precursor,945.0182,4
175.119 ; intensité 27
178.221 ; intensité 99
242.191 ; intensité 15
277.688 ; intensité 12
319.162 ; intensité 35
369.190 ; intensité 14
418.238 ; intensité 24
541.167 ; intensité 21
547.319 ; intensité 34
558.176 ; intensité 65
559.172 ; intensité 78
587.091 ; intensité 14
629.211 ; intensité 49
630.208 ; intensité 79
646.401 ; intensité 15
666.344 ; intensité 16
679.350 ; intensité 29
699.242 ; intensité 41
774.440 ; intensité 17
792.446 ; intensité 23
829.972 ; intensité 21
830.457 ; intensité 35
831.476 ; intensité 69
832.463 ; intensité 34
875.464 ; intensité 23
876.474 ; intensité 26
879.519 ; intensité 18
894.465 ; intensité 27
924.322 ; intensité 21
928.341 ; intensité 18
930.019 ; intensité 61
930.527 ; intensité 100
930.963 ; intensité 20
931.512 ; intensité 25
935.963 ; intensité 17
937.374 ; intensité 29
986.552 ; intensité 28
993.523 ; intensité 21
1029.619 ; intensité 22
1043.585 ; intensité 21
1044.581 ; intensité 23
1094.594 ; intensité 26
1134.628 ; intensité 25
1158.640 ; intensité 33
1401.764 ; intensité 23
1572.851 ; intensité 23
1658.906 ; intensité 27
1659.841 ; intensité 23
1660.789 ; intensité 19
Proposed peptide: IKPPENIQITVENNTNITVSGIDKEVVGQVASTIR
Posterior probability: 90%
Chemical formula: C163H278N46O56; Calculated mass: 3776.0320 Da; Precursor mass error: +3.1 ppm; Explained intensity: 39%; Bond coverage: 15 of 34; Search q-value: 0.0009; Neutral mass: 3776.044 Da
Identified fragments:
930.53: y9
831.48: y8
930.02: y18 2+
547.32: y5
1158.64: y11
986.55: y19 2+
175.12: y1
894.47: b16-H2O 2+
1658.91: y16
1094.59: b20-H2O 2+
1572.85: b14-H2O
792.45: b7
1401.76: y13
1029.62: y10
1043.59: y20 2+
829.97: y16 2+
774.44: y7
646.40: y6
242.19: b2

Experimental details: Organism: Pyropia haitanensis. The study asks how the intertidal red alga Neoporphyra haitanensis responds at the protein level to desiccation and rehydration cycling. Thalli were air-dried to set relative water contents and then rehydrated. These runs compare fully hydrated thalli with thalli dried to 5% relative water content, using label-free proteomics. Freeze-dried thalli lysed in SDT buffer, acetone-precipitated, trypsin-digested, desalted; peptides fractionated and analysed by nano-LC (Easy-nLC 1200, PepMap C18) MS/MS on an Orbitrap Fusion Lumos; label-free quantification. Proteolysis was carried out with trypsin. Spectra were recorded on Orbitrap Fusion Lumos using HCD fragmentation.